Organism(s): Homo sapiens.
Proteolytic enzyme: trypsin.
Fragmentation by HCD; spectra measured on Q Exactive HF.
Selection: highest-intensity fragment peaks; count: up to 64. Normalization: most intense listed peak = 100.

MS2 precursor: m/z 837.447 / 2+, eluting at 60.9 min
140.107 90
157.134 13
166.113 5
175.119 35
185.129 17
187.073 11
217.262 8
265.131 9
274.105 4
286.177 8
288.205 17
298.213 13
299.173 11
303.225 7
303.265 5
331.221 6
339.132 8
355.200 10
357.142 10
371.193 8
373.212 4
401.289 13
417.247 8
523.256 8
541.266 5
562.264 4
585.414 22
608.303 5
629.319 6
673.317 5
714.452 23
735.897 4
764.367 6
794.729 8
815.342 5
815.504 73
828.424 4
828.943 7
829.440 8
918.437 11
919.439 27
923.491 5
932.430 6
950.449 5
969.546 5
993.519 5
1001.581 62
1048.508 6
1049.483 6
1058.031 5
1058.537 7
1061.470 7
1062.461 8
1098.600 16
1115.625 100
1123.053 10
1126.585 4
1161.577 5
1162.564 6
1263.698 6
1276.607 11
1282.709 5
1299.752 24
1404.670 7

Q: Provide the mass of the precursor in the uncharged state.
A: Mass (neutral) 1672.879 Da, computed as (m/z − 1.00728) × 2.

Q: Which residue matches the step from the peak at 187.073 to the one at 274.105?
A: Gap 87.032: serine (S), residue mass 87.032.

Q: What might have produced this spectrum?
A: ADSTK[+56.0262]NWTEK[+56.0262]ILR
How sure: high

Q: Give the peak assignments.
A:
- 175.119: y1
- 187.073: b2
- 274.105: b3
- 286.177: TK[+56.0262] internal
- 288.205: y2
- 298.213: K[+56.0262]I internal
- 299.173: K[+56.0262]N internal
- 355.200: STK[+56.0262]-H2O internal
- 357.142: b4-H2O
- 373.212: STK[+56.0262] internal
- 401.289: y3
- 541.266: b5-H2O
- 585.414: y4
- 673.317: b6
- 714.452: y5
- 735.897: y11-NH3²⁺
- 815.504: y6
- 828.943: p-NH3²⁺
- 829.440: p-NH3²⁺ iso1
- 1001.581: y7
- 1098.600: y8-NH3
- 1115.625: y8
- 1282.709: y9-NH3
- 1299.752: y9

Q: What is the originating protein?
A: Endophilin-B2 (SH3GLB2, Q9NR46), residues 46 to 58.

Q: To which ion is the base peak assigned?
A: Peak at m/z 1115.625, assigned y8: the last 8 residues (NWTEKILR), charge 1+.

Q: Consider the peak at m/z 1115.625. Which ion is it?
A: The peak at m/z 1115.625 belongs to y8, i.e. the last 8 residues (NWTEKILR), charge 1+.

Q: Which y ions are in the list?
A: y1, y2, y3, y4, y5, y6, y7, y8 and y9.